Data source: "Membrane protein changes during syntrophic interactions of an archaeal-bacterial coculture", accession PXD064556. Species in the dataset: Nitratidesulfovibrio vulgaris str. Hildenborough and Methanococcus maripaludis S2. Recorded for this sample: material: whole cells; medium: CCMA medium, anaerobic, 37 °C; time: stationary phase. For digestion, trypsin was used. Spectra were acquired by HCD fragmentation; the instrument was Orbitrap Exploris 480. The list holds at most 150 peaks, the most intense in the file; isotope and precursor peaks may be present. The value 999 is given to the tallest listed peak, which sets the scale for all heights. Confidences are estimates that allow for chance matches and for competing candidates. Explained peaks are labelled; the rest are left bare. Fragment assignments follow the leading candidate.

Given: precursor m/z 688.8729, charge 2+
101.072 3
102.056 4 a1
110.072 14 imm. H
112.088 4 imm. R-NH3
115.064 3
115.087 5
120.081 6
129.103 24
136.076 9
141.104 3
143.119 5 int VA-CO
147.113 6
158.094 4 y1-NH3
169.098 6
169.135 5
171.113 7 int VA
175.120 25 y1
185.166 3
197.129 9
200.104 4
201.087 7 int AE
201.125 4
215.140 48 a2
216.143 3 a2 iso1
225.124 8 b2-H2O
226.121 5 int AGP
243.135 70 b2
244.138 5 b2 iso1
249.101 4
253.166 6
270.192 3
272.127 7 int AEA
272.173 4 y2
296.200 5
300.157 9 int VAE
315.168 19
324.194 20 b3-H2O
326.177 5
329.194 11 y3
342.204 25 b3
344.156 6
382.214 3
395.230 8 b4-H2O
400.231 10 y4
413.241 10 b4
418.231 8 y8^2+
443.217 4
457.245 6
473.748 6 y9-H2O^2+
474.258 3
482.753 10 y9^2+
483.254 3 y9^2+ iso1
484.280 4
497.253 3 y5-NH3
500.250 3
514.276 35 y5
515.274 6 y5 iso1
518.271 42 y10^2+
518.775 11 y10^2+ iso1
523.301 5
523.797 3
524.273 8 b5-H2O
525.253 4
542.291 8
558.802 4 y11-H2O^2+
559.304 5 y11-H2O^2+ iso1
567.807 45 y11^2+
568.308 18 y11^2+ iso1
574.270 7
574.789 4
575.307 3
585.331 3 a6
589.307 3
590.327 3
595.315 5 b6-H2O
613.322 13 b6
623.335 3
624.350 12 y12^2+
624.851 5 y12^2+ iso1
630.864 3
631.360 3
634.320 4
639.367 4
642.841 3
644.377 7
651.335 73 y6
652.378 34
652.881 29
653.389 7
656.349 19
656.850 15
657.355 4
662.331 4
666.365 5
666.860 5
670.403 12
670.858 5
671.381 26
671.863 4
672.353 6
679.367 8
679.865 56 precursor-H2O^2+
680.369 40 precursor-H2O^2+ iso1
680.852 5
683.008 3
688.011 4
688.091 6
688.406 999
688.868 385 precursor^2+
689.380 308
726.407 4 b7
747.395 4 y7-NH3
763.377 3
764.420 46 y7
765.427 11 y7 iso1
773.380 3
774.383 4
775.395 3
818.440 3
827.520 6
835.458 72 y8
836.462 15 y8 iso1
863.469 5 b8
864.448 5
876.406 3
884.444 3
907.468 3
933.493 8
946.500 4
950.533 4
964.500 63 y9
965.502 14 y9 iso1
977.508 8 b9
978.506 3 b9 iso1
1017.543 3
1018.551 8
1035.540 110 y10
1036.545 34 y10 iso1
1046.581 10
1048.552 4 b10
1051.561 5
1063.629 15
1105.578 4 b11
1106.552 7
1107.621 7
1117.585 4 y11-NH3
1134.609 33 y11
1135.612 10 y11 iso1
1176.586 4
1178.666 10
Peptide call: ELVAEALHNAGPR
Match probability: 0.99
Next best: -
PTMs: none
Theoretical neutral mass: 1375.7208 Da
Bonds covered: 12 of 12
From protein: Sigma-54 dependent transcriptional regulator/response regulator (DVU_0744, Q72E35)
Precursor neutral mass: 1375.731 Da
Stretches of unproven order: none